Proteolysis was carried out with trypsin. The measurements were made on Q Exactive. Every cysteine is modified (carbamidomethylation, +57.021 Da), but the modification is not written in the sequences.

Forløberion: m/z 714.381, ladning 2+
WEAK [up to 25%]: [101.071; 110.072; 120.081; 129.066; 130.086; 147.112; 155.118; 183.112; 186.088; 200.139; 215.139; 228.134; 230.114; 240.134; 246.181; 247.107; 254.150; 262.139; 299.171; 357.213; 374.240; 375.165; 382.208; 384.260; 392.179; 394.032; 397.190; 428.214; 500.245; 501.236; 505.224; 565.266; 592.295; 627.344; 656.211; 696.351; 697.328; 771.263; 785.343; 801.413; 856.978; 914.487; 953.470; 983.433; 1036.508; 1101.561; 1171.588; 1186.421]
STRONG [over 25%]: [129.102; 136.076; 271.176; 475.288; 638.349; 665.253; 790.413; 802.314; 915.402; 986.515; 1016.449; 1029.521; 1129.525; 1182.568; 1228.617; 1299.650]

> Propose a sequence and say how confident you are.
#1 KAGAADLYYTQVK (99%)

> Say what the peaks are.
- 101.071: Q immonium
- 129.102: y1-H2O+
- 130.086: y1-NH3+
- 136.076: Y immonium
- 147.112: y1+
- 183.112: b2-NH3+
- 200.139: b2+
- 228.134: int QV
- 230.114: int TQ
- 240.134: b3-NH3+
- 246.181: y2+
- 357.213: y3-NH3+
- 374.240: y3+
- 382.208: b5-NH3+
- 392.179: int DLY
- 475.288: y4+
- 627.344: b7+
- 638.349: y5+
- 790.413: b8+
- 801.413: y6+
- 914.487: y7+
- 953.470: b9+
- 1029.521: y8+
- 1036.508: b10-H2O+
- 1171.588: y10+
- 1182.568: b11+
- 1228.617: y11+
- 1299.650: y12+
Another precursor seems to contribute: AGGLLTIHCENDK/2 at m/z 714.35, with b2+ 129.066, b3+ 186.088, y2+ 262.139, b4+ 299.171, y4+ 505.224, y5+ 665.253, y6+ 802.314, y7+ 915.402, y8+ 1016.449, y9+ 1129.525